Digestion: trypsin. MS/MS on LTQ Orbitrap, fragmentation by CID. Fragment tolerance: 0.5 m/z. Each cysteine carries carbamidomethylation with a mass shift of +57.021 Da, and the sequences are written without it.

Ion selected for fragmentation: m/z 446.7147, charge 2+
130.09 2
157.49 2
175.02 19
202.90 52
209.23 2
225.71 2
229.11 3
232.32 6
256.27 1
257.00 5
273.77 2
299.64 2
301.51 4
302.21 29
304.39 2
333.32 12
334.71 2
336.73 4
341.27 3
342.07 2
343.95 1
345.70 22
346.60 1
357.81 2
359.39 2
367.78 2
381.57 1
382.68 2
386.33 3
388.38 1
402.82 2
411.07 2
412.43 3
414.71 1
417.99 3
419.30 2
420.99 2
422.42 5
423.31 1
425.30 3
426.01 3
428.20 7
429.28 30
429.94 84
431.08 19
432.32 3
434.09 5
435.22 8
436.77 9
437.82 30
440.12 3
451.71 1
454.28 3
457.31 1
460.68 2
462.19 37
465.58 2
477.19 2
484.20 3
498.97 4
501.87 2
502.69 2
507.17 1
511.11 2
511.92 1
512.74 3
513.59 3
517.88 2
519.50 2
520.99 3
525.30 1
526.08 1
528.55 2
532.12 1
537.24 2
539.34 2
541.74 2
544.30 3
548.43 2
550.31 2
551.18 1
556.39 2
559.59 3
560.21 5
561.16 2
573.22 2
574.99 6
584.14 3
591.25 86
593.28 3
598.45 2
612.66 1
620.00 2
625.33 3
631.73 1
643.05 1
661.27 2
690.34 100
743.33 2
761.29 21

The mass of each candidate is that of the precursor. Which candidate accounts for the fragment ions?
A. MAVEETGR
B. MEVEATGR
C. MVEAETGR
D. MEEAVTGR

(A)

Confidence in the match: 99%
Assignments: [(333.32, "y3 +TGR"), (462.19, "y4 +E"), (591.25, "y5 +E"), (690.34, "y6 +V"), (345.70, "y6²⁺"), (761.29, "y7 +A"), (202.90, "b2 +MA"), (302.21, "b3 +V"), (560.21, "b5 +EE"), (175.02, "y1 or a2"), (437.82, "prec-H2O²⁺"), (561.16, "b5 M+1")]